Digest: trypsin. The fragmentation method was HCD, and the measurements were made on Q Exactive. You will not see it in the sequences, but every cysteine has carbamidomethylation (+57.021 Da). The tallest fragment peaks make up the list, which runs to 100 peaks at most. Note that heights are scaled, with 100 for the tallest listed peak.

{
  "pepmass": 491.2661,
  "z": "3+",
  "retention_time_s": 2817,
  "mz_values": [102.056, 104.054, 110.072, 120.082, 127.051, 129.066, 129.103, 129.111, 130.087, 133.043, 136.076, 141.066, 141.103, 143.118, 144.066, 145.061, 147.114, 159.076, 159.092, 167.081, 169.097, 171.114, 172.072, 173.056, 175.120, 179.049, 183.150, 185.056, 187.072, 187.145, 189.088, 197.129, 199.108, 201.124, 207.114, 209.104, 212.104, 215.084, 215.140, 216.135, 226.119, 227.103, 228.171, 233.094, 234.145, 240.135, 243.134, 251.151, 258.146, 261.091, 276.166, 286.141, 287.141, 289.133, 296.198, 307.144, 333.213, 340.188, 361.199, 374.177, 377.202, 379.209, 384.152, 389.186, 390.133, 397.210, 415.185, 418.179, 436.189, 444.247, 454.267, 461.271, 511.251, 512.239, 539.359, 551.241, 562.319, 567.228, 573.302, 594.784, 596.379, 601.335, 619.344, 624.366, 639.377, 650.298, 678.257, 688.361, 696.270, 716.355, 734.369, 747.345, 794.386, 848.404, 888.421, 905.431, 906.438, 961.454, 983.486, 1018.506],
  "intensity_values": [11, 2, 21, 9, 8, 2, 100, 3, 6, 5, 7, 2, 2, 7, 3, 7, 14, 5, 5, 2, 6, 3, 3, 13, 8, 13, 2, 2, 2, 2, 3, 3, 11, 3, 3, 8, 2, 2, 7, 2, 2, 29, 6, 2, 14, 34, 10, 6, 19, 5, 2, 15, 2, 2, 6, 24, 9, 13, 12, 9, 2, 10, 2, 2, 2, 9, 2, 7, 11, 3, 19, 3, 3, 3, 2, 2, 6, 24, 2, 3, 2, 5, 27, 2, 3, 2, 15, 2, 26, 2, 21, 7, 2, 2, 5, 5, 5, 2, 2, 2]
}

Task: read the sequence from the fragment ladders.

Neutral mass 1470.776 Da (precursor m/z 491.2661, 3+).

y series, C-terminal end first, starting from the mass of water plus a proton (19.018):
y1 147.114: +128.096 = K
y2 234.145: +87.031 = S
y3 333.213: +99.068 = V
y4 461.271: +128.058 = Q
y5 562.319: +101.048 = T
y6 619.344: +57.025 = G
y7 734.369: +115.025 = perhaps D
y8 848.404: +114.035 = N
y9 905.431: +57.027 = G
y10 1018.506: +113.075 = L/I
MH+ - last y ion: 453.28 = an unresolved gap

The b ladder begins at 1.007 (a proton) and is read from the N-terminus:
b2 228.171: +227.164 = a gap that may be K + V (this step gives no order)
b4 454.267: +226.096 = a gap that may be E + P (this step gives no order)
b6 624.366: +170.099 = a gap that may be A + V, or G + L/I (this step gives no order)

The steps fix [227.164][226.096]LGN[115.025]GTQVSK, where a mass stands for residues that they leave open. Each L may be isoleucine.

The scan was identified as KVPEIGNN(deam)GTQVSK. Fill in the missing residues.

Gap 227.164 -> KV (227.163)
Gap 226.096 -> PE (226.095)
Gap 115.025 -> N(deam) (115.027)
Its calculated mass is 1470.768 Da, and the precursor gives 1470.776.

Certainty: 0.98
Fragment annotation:
102.056 → imm E
129.103 → y1-H2O
130.087 → y1-NH3
147.114 → y1
216.135 → y2-H2O
228.171 → b2
234.145 → y2
333.213 → y3
340.188 → internal-PEI
361.199 → b7-NH3²⁺
397.210 → internal-PEIG
444.247 → y4-NH3
454.267 → b4
461.271 → y4
511.251 → internal-PEIGN
562.319 → y5
596.379 → a6
601.335 → y6-H2O
619.344 → y6
624.366 → b6
716.355 → y7-H2O
734.369 → y7
848.404 → y8
888.421 → y9-NH3
905.431 → y9
906.438 → y9 M+1
1018.506 → y10